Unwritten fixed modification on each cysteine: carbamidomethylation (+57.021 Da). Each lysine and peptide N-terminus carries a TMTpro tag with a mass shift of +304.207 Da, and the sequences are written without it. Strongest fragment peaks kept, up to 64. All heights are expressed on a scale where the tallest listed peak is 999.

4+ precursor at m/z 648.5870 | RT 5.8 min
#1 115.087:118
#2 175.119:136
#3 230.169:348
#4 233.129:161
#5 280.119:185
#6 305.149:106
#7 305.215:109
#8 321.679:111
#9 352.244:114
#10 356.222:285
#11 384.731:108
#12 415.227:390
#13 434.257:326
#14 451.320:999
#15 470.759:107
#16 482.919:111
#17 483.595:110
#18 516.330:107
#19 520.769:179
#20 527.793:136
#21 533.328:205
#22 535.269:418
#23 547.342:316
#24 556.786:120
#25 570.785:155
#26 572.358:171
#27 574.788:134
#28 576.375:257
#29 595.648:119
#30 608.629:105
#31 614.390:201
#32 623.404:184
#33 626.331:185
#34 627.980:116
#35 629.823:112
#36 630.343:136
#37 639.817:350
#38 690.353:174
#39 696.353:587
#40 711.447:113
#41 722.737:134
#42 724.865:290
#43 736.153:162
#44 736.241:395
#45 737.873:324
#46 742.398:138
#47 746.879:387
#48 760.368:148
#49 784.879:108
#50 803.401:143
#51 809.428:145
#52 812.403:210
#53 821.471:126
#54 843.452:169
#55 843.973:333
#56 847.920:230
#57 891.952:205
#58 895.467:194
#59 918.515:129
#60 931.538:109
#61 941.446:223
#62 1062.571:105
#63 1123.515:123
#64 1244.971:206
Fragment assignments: whole tag 305.215; y3++ 356.222; y4++ 384.731; y1 451.320; y2 614.390; b9++ 639.817; b10++ 696.353; y3 711.447; b11-H2O++ 737.873; b11++ 746.879; b12-H2O++ 803.401; b12++ 812.403; b13++ 847.920
Leading candidate: SGRDENSVELTMAEGPYK
Estimated probability: 99%
Modified residues: only the fixed ones
Theoretical neutral mass: 2590.3194 Da
Precursor error: -0.2 ppm
Backbone bonds with an ion: 9 of 17
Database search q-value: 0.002
Organism: Homo sapiens
Precursor neutral mass: 2590.319 Da
Termini: one end was not made by the enzyme
Order not fixed by the main ion series: S1-E9

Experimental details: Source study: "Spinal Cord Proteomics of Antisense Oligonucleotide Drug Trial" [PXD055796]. Taxon: Homo sapiens. Peptides were produced with trypsin as the protease. Instrument = Orbitrap Astral; fragmentation = HCD.